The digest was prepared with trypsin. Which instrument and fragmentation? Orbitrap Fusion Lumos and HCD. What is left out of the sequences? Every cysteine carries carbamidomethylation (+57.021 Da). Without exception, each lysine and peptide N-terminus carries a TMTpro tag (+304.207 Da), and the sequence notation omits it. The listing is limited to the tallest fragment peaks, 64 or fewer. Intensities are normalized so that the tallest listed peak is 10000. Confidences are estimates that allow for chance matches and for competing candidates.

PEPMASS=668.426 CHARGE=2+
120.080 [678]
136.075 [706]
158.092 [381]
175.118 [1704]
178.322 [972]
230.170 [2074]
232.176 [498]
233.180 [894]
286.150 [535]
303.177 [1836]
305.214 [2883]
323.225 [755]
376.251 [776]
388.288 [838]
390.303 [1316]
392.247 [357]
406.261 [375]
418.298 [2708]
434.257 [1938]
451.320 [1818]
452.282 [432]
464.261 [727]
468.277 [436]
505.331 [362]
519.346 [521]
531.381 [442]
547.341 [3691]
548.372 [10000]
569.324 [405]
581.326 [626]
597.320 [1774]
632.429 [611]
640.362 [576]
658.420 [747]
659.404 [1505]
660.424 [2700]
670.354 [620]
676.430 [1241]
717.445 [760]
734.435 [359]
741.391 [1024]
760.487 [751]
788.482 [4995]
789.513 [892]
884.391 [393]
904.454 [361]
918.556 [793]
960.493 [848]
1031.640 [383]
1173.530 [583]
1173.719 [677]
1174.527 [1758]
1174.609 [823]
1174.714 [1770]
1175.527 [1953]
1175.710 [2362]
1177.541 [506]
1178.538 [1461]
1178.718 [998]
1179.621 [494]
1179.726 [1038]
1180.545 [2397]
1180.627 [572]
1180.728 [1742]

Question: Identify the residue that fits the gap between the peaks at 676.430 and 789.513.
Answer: Between the peaks lies a gap of 113.083, matching leucine or isoleucine (L/I), for which the residue mass is 113.084.

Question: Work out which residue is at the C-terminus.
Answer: Lysine (K)

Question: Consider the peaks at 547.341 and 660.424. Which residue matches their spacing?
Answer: Between the peaks lies a gap of 113.083, matching leucine or isoleucine (L/I), for which the residue mass is 113.084.

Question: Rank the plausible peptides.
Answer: EILGAPK
Certainty: 0.95
Other contenders: none

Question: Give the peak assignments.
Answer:
ion	m/z
tag ion	305.214
a1	406.261
b1	434.257
y1	451.320
a2	519.346
b2	547.341
y2	548.372
a3	632.429
y4-H2O	658.420
y4-NH3	659.404
b3	660.424
y4	676.430
b4	717.445
a5	760.487
b5	788.482
y5	789.513
Looks chimeric with: FMSAYEQR/2 at m/z 668.34, with y1 175.118, y2 303.177, b3 670.354, b4 741.391, y7 884.391, b5 904.454